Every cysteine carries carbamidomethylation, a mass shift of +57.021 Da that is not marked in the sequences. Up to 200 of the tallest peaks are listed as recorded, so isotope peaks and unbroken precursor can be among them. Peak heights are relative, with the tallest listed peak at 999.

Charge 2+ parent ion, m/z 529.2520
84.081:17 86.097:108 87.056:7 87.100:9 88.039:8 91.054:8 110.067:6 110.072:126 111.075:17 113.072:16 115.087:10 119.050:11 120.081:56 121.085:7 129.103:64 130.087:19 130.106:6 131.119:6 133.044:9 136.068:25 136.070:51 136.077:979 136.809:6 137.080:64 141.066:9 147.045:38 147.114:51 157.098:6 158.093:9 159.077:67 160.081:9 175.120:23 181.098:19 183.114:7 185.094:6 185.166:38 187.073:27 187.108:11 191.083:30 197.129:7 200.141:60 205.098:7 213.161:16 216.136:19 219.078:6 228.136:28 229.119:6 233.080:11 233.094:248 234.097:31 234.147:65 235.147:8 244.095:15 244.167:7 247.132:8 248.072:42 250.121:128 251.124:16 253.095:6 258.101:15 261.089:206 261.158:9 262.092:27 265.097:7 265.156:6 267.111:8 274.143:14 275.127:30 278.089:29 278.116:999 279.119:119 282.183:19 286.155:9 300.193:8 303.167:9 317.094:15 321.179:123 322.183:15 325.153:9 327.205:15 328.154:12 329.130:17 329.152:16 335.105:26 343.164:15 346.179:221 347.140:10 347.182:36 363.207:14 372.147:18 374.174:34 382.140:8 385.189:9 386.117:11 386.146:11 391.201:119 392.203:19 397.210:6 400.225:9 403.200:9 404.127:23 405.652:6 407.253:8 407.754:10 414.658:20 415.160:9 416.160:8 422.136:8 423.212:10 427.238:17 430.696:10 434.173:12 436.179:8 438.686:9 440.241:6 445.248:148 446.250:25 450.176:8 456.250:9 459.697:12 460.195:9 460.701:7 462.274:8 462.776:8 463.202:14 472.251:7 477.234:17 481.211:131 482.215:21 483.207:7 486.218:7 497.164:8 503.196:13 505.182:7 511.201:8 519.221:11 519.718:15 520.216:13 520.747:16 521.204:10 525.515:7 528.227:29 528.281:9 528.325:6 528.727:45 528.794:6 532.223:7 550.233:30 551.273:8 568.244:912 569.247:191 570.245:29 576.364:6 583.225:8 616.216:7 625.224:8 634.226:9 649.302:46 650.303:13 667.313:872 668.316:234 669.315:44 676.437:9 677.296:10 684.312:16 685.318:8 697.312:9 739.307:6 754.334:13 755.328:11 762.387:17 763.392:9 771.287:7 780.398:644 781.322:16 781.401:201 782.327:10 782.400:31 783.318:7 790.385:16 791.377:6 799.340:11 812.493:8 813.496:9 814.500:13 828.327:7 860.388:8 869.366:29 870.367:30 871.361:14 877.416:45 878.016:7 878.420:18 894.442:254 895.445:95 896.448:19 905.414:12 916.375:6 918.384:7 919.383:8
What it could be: {"YNIVSCSSK": "99%"}
Molecular formula: C44H72N12O16S
Calculated monoisotopic mass: 1056.4910 Da
Share of listed intensity explained: 75%
Bond coverage: 8 of 8
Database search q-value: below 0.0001
Precursor neutral mass: 1056.489 Da
Order not fixed by the main ion series: none
Matched peaks: 84.081 is imm. K-NH3, 86.097 is imm. L/I, 87.056 is imm. N, 87.100 is imm. L/I iso1, 129.103 is y1-H2O, 130.087 is y1-NH3, 130.106 is y1-H2O iso1, 133.044 is imm. C(cam), 136.077 is imm. Y, 137.080 is imm. Y iso1, 147.114 is y1, 185.166 is internal-IV-CO, 187.108 is internal-VS, 200.141 is internal-NI-CO, 213.161 is internal-IV, 216.136 is y2-H2O, 228.136 is internal-NI, 234.147 is y2, 235.147 is y2 iso1, 248.072 is internal-SC, 250.121 is a2, 251.124 is a2 iso1, 261.089 is b2-NH3, 262.092 is b2-NH3 iso1, 278.116 is b2, 279.119 is b2 iso1, 282.183 is internal-IVS-H2O, 300.193 is internal-IVS, 303.167 is y3-H2O, 317.094 is internal-SCS-H2O, 321.179 is y3, 322.183 is y3 iso1, 325.153 is y6-H2O 2+, 327.205 is internal-NIV, 329.130 is internal-VSC-H2O, 335.105 is internal-SCS, 347.140 is internal-VSC, 363.207 is a3, 374.174 is b3-NH3, 391.201 is b3, 392.203 is b3 iso1, 422.136 is internal-SCSS, 434.173 is internal-VSCS, 463.202 is y4-H2O, 481.211 is y4, 482.215 is y4 iso1, 520.747 is precursor-NH3 2+, 550.233 is y5-H2O, 568.244 is y5, 569.247 is y5 iso1, 570.245 is y5 iso2, 649.302 is y6-H2O, 650.303 is y6-H2O iso1, 667.313 is y6, 668.316 is y6 iso1, 669.315 is y6 iso2, 762.387 is y7-H2O, 763.392 is y7-H2O iso1, 780.398 is y7, 781.401 is y7 iso1, 782.400 is y7 iso2, 877.416 is y8-NH3, 878.420 is y8-NH3 iso1, 894.442 is y8, 895.445 is y8 iso1, 896.448 is y8 iso2

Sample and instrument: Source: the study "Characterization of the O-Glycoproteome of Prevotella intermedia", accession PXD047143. Taxonomy: Prevotella intermedia ATCC 25611 = DSM 20706. Conditions of this sample: strain: ATCC 25611. The digesting enzyme was trypsin. Source instrument: Orbitrap Fusion Lumos.